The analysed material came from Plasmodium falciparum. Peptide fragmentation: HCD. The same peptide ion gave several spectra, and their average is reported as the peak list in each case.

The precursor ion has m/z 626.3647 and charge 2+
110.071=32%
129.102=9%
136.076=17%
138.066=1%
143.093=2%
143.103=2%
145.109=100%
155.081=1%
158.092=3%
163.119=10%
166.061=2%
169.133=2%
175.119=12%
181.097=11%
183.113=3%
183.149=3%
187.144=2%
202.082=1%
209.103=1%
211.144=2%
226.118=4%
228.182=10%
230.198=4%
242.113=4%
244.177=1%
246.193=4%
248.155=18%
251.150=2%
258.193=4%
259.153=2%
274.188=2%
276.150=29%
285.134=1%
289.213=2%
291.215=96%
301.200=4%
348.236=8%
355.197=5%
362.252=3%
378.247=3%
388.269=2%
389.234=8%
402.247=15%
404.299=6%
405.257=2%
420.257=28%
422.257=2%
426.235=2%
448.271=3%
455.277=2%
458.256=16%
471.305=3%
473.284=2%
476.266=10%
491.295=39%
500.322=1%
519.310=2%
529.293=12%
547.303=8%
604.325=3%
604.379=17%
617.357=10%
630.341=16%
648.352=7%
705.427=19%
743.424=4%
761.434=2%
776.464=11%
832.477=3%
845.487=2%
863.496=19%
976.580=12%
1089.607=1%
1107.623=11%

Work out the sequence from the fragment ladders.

A neutral mass of 1250.715 Da follows from the precursor at m/z 626.3647 with charge 2+.

Reading the y ions from the C-terminus, with water plus a proton (19.018) as the start:
y1 291.215: +272.197 = K(+144.10)
y2 420.257: +129.042 = E
y3 491.295: +71.038 = A
y4 604.379: +113.084 = L/I
y5 705.427: +101.048 = T
y6 776.464: +71.037 = A
y7 863.496: +87.032 = S
y8 976.580: +113.084 = L/I
Last y -> MH+ (whole peptide): 275.14 = M with the terminal +144.10

From a start of one proton (1.007), the b ions read from the N-terminal end:
b1 276.150: +275.143 = M with the terminal +144.10
b2 389.234: +113.084 = L/I
b3 476.266: +87.032 = S
b4 547.303: +71.037 = A
b5 648.352: +101.049 = T
b6 761.434: +113.082 = L/I
b7 832.477: +71.043 = A
Between the last b ion and the whole peptide (MH+ - H2O): 401.23 = perhaps E + K(+144.10) (order unknown)

Match = (+144.10)-MLSATLAEK(+144.10), mass (calc.) = 1250.715 Da. The mass differences alone cannot distinguish L from I.

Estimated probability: 99%
Peaks accounted for:
  145.11 intact tag
  248.16 a1
  274.19 y1-NH3
  276.15 b1
  291.22 y1
  389.23 b2
  402.25 y2-H2O
  420.26 y2
  448.27 a3
  458.26 b3-H2O
  473.28 y3-H2O
  476.27 b3
  491.30 y3
  519.31 a4
  529.29 b4-H2O
  547.30 b4
  604.38 y4
  617.36 parent-H2O 2+
  630.34 b5-H2O
  648.35 b5
  705.43 y5
  743.42 b6-H2O
  761.43 b6
  776.46 y6
  832.48 b7
  845.49 y7-H2O
  863.50 y7
  976.58 y8